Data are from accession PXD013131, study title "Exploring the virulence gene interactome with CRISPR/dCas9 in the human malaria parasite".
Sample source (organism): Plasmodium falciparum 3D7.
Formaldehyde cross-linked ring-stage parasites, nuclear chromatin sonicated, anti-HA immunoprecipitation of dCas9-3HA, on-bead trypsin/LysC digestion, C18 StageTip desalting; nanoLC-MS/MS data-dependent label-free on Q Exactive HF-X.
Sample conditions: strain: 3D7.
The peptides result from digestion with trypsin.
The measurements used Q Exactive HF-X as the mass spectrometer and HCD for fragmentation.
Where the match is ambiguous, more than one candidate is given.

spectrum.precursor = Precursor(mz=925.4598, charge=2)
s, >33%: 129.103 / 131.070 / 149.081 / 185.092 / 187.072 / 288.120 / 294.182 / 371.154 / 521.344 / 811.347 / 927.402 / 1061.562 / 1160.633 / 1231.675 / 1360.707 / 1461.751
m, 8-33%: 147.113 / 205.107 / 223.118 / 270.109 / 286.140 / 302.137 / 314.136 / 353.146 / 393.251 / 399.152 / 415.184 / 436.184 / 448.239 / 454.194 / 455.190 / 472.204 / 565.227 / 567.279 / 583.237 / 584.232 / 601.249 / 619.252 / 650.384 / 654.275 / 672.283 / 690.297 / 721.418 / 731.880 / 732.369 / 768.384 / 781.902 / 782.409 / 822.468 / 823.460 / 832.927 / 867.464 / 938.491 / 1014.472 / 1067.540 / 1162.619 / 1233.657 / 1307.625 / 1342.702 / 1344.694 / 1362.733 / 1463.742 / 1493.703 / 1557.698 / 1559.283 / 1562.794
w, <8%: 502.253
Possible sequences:
  GETTTEAVD[-18.0106]AATAEKVFK (fairly high, 85%)
Mods: dehydration on D9 | Calculated monoisotopic mass: 1848.9105 Da | Precursor error: -3.0 ppm | Share of listed intensity explained: 56% | Backbone bonds with an ion: 14 of 17 | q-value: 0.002 | Neutral mass: 1848.905 Da | Residues whose order the peaks leave open: G1-E2, D9-A11
Fragment assignments:
- 129.103: y1-H2O+
- 147.113: y1+
- 187.072: b2+
- 270.109: b3-H2O+
- 288.120: b3+
- 294.182: y2+
- 302.137: internal TEA
- 371.154: b4-H2O+
- 393.251: y3+
- 472.204: b5-H2O+
- 521.344: y4+
- 601.249: b6-H2O+
- 619.252: b6+
- 650.384: y5+
- 672.283: b7-H2O+
- 690.297: b7+
- 721.418: y6+
- 781.902: y15++
- 782.409: y15++ 13C
- 822.468: y7+
- 1061.562: y10+
- 1160.633: y11+
- 1231.675: y12+
- 1342.702: y13-H2O+
- 1360.707: y13+
- 1461.751: y14+
- 1562.794: y15+